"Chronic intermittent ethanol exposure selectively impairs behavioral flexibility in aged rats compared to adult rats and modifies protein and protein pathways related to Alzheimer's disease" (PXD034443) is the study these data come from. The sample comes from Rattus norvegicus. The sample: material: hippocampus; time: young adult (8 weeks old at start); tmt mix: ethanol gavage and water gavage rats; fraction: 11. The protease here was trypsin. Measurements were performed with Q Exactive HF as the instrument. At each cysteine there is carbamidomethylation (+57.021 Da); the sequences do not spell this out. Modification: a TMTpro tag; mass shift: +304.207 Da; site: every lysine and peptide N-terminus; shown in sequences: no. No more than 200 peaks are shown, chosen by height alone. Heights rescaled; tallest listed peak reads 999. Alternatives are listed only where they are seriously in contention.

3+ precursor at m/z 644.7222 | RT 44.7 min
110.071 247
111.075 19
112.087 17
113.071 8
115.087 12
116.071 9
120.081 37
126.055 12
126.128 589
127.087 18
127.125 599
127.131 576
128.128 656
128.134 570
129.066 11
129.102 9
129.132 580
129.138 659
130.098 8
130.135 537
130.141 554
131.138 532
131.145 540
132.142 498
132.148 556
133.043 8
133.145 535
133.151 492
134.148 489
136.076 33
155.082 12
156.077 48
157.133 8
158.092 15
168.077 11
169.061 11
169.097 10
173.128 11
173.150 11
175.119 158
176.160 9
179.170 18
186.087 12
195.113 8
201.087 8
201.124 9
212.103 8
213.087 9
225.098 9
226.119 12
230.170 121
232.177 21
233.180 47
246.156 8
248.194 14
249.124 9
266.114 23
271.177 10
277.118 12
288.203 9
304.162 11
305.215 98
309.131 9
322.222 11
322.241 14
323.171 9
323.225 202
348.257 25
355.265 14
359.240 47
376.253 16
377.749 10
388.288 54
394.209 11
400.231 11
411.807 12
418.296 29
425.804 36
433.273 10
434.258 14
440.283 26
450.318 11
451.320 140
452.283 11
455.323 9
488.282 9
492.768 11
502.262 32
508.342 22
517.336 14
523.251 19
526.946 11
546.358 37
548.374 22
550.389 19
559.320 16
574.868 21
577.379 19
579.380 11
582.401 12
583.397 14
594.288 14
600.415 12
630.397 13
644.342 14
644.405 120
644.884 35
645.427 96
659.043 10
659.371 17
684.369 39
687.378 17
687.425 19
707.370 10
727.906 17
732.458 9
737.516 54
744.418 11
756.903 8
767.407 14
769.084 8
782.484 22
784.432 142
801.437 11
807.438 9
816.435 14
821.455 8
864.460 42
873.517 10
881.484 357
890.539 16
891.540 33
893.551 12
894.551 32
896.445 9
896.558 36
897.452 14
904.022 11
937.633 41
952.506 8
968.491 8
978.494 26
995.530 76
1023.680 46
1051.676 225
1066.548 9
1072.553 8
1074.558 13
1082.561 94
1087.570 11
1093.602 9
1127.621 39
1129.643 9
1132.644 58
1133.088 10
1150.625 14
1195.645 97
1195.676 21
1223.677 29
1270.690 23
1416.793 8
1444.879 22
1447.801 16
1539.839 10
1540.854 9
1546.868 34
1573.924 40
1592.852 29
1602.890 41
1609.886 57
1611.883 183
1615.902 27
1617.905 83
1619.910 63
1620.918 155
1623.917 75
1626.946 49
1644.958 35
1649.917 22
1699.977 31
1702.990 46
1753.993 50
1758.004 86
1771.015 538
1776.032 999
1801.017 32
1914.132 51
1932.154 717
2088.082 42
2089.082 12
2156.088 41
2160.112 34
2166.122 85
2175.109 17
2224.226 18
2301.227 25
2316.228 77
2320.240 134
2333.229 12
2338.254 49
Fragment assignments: 175.119 (y1 +R); 288.203 (y2 +I); 359.240 (y3 +A); 488.282 (y4 +E); 559.320 (y5 +A); 687.378 (y6 +Q); 784.432 (y7 +P); 881.484 (y8 +P); 995.530 (y9 +N); 1082.561 (y10 +S); 1195.645 (y11 +L); 737.516 (b1 +K); 425.804 (b2^2+ +L); 937.633 (b3 +S); 1051.676 (b4 +N); 574.868 (b5^2+ +P); 687.425 (b7^2+ +PQ); 1444.879 (b8 +A); 1573.924 (b9 +E); 1644.958 (b10 +A); 158.092 (y1-NH3); 271.177 (y2-NH3); 767.407 (y7-NH3); 864.460 (y8-NH3); 978.494 (y9-NH3); 517.336 (b4-H2O^2+); 1626.946 (b10-H2O); 1023.680 (a4); 1932.154 (p); 323.171 (internal PPQ); 394.209 (internal PPQA); 523.251 (internal PPQAE); 594.288 (internal PPQAEA); 112.087 (immonium R-NH3); 305.215 (cleaved tag); 126.128 (tag reporter); 127.125 (tag reporter); 127.131 (tag reporter); 128.128 (tag reporter); 128.134 (tag reporter); 129.132 (tag reporter); 129.138 (tag reporter); 130.135 (tag reporter); 130.141 (tag reporter); 131.138 (tag reporter); 131.145 (tag reporter); 132.142 (tag reporter); 132.148 (tag reporter); 133.145 (tag reporter); 133.151 (tag reporter); 134.148 (tag reporter)
Candidates, best first:
1) KLSNPPQAEAIR 99%
PTMs: only the fixed ones
Elemental formula: C73[13C]14H148N20[15N]4O24
Intensity explained: 66%
Cleavages seen: 11 of 11
Protein match: N-lysine methyltransferase SMYD2 (Smyd2, Q7M6Z3)
Location: 281-292
Protein's organism: Rattus norvegicus
Measured neutral mass: 1931.145 Da